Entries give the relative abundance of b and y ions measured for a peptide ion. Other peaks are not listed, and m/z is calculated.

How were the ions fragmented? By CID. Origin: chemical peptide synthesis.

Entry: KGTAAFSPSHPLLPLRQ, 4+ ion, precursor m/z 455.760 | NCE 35
144.089 1 b3^2
147.076 14 y1
152.092 6 y2^2
186.124 3 b2
215.126 12 b5^2
257.161 201 y4^2
287.171 2 b3
288.661 51 b6^2
303.178 17 y2
313.703 33 y5^2
325.203 13 y8^3
328.835 4 b10^3
332.177 318 b7^2
354.214 8 y9^3
358.208 45 b4
361.186 11 b11^3
370.245 20 y6^2
386.565 393 y10^3
398.880 36 b12^3
415.575 432 y11^3
418.771 132 y7^2
424.219 10 b9^2
429.246 250 b5
464.598 130 y12^3
468.926 7 b14^3
487.301 15 y8^2
488.277 20 y13^3
492.749 18 b10^2
511.956 3 y14^3
513.314 323 y4
530.817 25 y9^2
541.275 11 b11^2
545.639 8 y15^3
558.654 62 b16^3
564.646 22 y16^3
576.314 307 b6
579.343 999 y10^2
597.817 178 b12^2
622.859 301 y11^2
626.398 80 y5
654.359 265 b13^2
663.346 84 b7
696.393 68 y12^2
702.885 1 b14^2
731.912 2 y13^2
739.482 3 y6
759.427 4 b15^2
760.399 1 b8
767.430 1 y14^2
817.954 1 y15^2
836.535 6 y7
837.478 3 b16^2
846.465 1 y16^2
847.431 1 b9
973.594 1 y8
984.490 1 b10
1081.542 1 b11

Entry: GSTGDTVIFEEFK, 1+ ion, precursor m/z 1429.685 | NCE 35
418.157 6 b5
423.224 10 y3
519.205 64 b6
552.266 140 y4
618.273 50 b7
699.335 814 y5
731.357 78 b8
812.419 593 y6
878.425 62 b9
911.487 135 y7
1007.468 130 b10
1012.535 999 y8
1127.562 54 y9
1136.511 239 b11
1184.583 201 y10
1283.579 154 b12
1285.631 197 y11
1372.663 56 y12

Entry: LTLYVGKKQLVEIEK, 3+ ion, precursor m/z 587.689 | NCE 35
195.123 3 y3^2
215.139 47 b2
276.155 19 y2
309.179 5 y5^2
328.223 21 b3
365.721 7 y6^2
388.239 4 b7^2
389.239 35 y3
429.750 34 y7^2
452.287 12 b8^2
491.286 144 b4
493.798 41 y8^2
516.316 371 b9^2
518.282 32 y4
557.845 57 y9^2
572.858 118 b10^2
590.355 2 b5
617.350 125 y5
622.392 10 b11^2
635.890 323 y11^2
647.376 12 b6
686.914 33 b12^2
717.422 692 y12^2
730.435 77 y6
743.456 33 b13^2
773.964 999 y13^2
775.471 55 b7
807.977 207 b14^2
824.488 303 y14^2
858.493 105 y7
903.566 35 b8
986.588 20 y8
1031.625 4 b9
1144.709 1 b10
1171.704 1 y10
1270.773 2 y11
1433.836 1 y12

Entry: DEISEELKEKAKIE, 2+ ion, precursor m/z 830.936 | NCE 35
245.077 46 b2
261.145 15 y2
358.161 48 b3
389.239 63 y3
423.258 36 y7^2
445.193 20 b4
460.277 67 y4
479.800 6 y8^2
537.253 6 b9^2
544.322 14 y9^2
574.235 18 b5
588.372 109 y5
601.301 18 b10^2
608.843 14 y10^2
636.820 88 b11^2
652.359 125 y11^2
700.867 481 b12^2
703.278 80 b6
708.901 235 y12^2
717.414 118 y6
757.409 999 b13^2
773.422 194 y13^2
816.362 58 b7
845.509 105 y7
944.457 22 b8
958.593 116 y8
1073.500 168 b9
1087.636 80 y9
1201.595 146 b10
1216.678 38 y10
1272.632 142 b11
1303.710 88 y11
1400.727 43 b12
1416.794 18 y12
1513.811 1 b13

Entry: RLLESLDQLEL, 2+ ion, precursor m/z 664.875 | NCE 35
261.145 44 y2
270.192 6 b2
374.229 28 y3
383.277 22 b3
414.235 4 b7^2
478.264 57 b8^2
502.287 25 y4
512.319 82 b4
534.806 278 b9^2
599.327 999 b10^2
599.351 999 b5
617.314 51 y5
712.435 87 b6
730.398 9 y6
817.430 31 y7
827.462 49 b7
946.473 12 y8
955.521 143 b8
1059.557 3 y9
1068.605 200 b9
1197.647 34 b10

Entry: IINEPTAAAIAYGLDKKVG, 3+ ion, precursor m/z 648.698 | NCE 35
216.152 1 y4^2
227.175 29 b2
273.666 1 y5^2
303.203 1 y3
330.208 1 y6^2
341.218 15 b3
431.298 7 y4
440.250 1 y8^2
470.261 30 b4
475.769 1 y9^2
532.311 2 y10^2
546.325 2 y5
567.314 5 b5
567.830 3 y11^2
603.348 4 y12^2
659.409 2 y6
689.390 6 y14^2
716.430 1 y7
737.917 288 y15^2
802.438 83 y16^2
810.436 3 b8
859.460 999 y17^2
879.493 2 y8
881.473 1 b9
885.493 4 b17^2
916.002 44 y18^2
935.028 1 b18^2
950.531 1 y9
994.557 1 b10
1063.615 1 y10
1065.594 1 b11
1134.652 1 y11
1205.689 1 y12
1228.657 1 b12
1285.679 1 b13
1398.763 1 b14
1474.826 1 y15
1513.790 1 b15
1641.885 1 b16
1717.912 1 y17

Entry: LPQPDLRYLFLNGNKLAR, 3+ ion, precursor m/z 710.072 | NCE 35
211.144 4 b2
244.171 1 y4^2
246.156 4 y2
301.193 1 y5^2
329.703 5 y6^2
339.203 17 b3
359.240 11 y3
386.725 13 y7^2
436.255 3 b4
443.267 19 y8^2
487.335 9 y4
492.269 9 b8^2
516.801 17 y9^2
548.811 14 b9^2
551.282 32 b5
573.343 3 y10^2
601.378 13 y5
622.345 27 b10^2
654.875 7 y11^2
658.399 38 y6
664.366 7 b6
678.887 21 b11^2
732.925 13 y12^2
735.909 17 b12^2
764.420 4 b13^2
772.442 71 y7
789.467 405 y13^2
820.468 8 b7
821.441 9 b14^2
846.981 47 y14^2
885.489 39 b15^2
885.526 39 y8
895.507 999 y15^2
942.031 24 b16^2
959.536 252 y16^2
977.549 28 b17^2
983.531 7 b8
1008.063 61 y17^2
1032.595 22 y9
1096.615 9 b9
1145.679 3 y10
1243.683 11 b10
1308.742 3 y11
1356.767 4 b11
1470.810 1 b12
1527.832 1 b13

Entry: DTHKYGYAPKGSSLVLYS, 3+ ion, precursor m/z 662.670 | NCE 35
217.082 2 b2
241.622 1 b4^2
269.113 44 y2
323.153 1 b5^2
351.664 1 b6^2
354.141 3 b3
382.197 14 y3
433.196 2 b7^2
468.714 11 b8^2
477.269 2 y9^2
481.266 4 y4
482.236 7 b4
517.241 6 b9^2
525.795 5 y10^2
561.314 6 y11^2
581.288 11 b10^2
594.350 8 y5
609.799 41 b11^2
642.845 12 y12^2
645.299 49 b5
671.356 2 y13^2
681.382 4 y6
696.831 5 b13^2
702.321 4 b6
752.888 6 y14^2
753.373 36 b14^2
768.414 3 y7
802.907 283 b15^2
825.435 2 y8
859.449 999 b16^2
865.384 8 b7
885.465 24 y16^2
936.421 8 b8
940.981 28 b17^2
953.530 1 y9
1033.474 1 b9
1050.583 3 y10
1121.620 1 y11
1161.569 1 b10
1218.590 1 b11